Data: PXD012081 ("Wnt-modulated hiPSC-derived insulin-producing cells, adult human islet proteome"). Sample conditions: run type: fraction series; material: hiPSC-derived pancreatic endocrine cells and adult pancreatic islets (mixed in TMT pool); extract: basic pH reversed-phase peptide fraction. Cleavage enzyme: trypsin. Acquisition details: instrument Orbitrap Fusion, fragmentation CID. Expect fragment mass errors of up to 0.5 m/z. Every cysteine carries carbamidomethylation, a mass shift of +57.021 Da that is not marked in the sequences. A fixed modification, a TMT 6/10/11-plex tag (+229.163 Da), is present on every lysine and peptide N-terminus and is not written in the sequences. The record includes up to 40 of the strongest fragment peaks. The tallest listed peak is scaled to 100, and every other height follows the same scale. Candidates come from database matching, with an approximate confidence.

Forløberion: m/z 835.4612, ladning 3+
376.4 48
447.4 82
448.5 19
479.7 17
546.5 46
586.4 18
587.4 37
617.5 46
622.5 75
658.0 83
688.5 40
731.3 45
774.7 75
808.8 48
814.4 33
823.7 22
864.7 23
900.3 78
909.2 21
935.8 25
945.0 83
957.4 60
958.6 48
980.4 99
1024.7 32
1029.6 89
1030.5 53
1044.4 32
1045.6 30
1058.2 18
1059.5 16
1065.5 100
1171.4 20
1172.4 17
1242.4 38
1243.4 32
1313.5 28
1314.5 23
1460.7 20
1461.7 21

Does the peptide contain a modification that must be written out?
Modified: yes (oxidation on M12).

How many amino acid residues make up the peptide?
Residue count: 21.

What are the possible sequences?
GAILSEEELAAM[+15.9949]SPTAAAVAK
Confidence: near certain, 99%
Alternative assignments: none close

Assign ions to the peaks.
1065.5 is b20^2, 980.4 is b18^2, 1029.6 is b19^2, 945.0 is b17^2, 447.4 is y2, 900.3 is b16-H2O^2, 774.7 is b13^2, 957.4 is y8, 376.4 is y1, 546.5 is y3, 617.5 is y4, 731.3 is b12^2, 688.5 is y5, 935.8 is b17-H2O^2, 864.7 is b15-H2O^2, 1461.7 is b12 isotope, 909.2 is b16^2, 1460.7 is b12, 448.5 is y2 isotope, 586.4 is b9^2, 479.7 is y8^2

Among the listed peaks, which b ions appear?
b9, b12, b13, b16, b17, b18, b19 and b20.